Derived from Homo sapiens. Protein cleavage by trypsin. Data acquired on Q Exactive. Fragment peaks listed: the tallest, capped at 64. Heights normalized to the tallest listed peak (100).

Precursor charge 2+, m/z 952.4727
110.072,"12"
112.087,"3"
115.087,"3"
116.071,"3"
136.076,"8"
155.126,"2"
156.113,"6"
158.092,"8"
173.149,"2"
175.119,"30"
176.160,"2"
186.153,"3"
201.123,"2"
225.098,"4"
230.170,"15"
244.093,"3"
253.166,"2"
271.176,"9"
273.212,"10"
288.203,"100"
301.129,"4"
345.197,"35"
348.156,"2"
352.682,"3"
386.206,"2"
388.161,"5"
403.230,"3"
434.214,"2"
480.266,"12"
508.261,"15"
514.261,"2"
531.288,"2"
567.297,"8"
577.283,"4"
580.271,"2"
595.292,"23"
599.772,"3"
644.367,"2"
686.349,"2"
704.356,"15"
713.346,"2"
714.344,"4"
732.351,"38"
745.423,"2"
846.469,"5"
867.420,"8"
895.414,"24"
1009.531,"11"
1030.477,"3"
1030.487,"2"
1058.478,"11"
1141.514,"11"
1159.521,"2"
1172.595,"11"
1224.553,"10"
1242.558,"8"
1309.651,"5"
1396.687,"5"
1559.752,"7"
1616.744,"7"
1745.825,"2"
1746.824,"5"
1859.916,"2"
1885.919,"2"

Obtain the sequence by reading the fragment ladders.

Precursor m/z 952.4727, charge 2+, neutral mass 1902.931 Da.

y ions read from the C-terminal end; the starting point is water plus a proton (19.018):
y1 175.119: +156.101 = R
y2 288.203: +113.084 = L/I
y3 403.230: +115.027 = D
y4 531.288: +128.058 = Q
y5 644.367: +113.079 = L/I
y6 745.423: +101.056 = T
y7 846.469: +101.046 = T
y8 1009.531: +163.062 = Y
y9 1172.595: +163.064 = Y
y10 1309.651: +137.056 = H
y11 1396.687: +87.036 = S
y12 1559.752: +163.065 = Y
Difference between MH+ and the last y ion: 344.19 = D with the terminal +229.16

Here is the b series, read from the N-terminus and starting from a proton (1.007):
b1 345.197: +344.190 = D with the terminal +229.16
b2 508.261: +163.064 = Y
b3 595.292: +87.031 = S
b4 732.351: +137.059 = H
b5 895.414: +163.063 = Y
b6 1058.478: +163.064 = Y
b7 1159.521: +101.043 = T
b? 1616.744: +457.223 = a stretch that the mass alone does not identify
Last b ion to MH+ minus water: 269.18 = possibly L/I + R

Sequence matched: [TMT6plex]-DYSHYYTTIQDLR (theoretical mass 1902.931 Da). Telling L from I takes more than these masses.

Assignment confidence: 0.99
Fragment assignments: 288.203 y2, 732.351 b4, 345.197 b1, 175.119 y1, 895.414 b5, 595.292 b3, 508.261 b2, 230.170 whole tag, 704.356 a4, 110.072 imm(H), 480.266 a2, 1058.478 b6, 1172.595 y9, 1009.531 y8, 1141.514 b7-H2O, 271.176 y2-NH3, 136.076 imm(Y), 158.092 y1-NH3, 567.297 a3, 1242.558 b8-H2O, 867.420 a5, 1559.752 y12, 1616.744 b11, 1309.651 y10, 1396.687 y11, 846.469 y7, 388.161 internal YSH, 714.344 b4-H2O, 225.098 internal SH, 301.129 internal HY, 577.283 b3-H2O, 112.087 imm(R-NH3), 244.093 internal QD, 403.230 y3, 745.423 y6, 531.288 y4, 644.367 y5, 1030.487 a6, 580.271 b7++, 1159.521 b7, 386.206 y3-NH3, 514.261 y4-NH3